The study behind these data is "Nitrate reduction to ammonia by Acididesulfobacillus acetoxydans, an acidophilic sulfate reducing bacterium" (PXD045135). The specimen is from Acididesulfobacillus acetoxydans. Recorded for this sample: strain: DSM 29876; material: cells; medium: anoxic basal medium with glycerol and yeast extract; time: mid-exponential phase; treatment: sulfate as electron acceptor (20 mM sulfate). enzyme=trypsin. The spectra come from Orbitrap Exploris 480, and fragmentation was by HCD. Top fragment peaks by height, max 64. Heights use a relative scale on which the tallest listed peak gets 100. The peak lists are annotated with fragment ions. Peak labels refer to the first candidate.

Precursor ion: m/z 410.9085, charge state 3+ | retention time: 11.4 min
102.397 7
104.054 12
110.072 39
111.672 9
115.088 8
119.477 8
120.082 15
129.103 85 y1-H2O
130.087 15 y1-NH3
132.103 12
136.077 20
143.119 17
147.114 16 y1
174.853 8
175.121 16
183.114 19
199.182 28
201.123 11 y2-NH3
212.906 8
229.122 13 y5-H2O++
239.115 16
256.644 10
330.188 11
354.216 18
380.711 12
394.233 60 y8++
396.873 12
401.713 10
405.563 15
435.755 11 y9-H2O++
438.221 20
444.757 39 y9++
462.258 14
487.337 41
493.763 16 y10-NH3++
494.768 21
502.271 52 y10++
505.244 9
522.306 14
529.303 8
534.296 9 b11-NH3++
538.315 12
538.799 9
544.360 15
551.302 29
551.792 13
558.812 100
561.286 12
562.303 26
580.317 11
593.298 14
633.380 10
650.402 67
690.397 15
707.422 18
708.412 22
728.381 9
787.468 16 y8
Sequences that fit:
1. KVDTLAKEGAAK 0.60
2. KILDTHYAIR at M+1 0.20
The fragments do not clearly separate these candidates.
Measured neutral mass: 1229.704 Da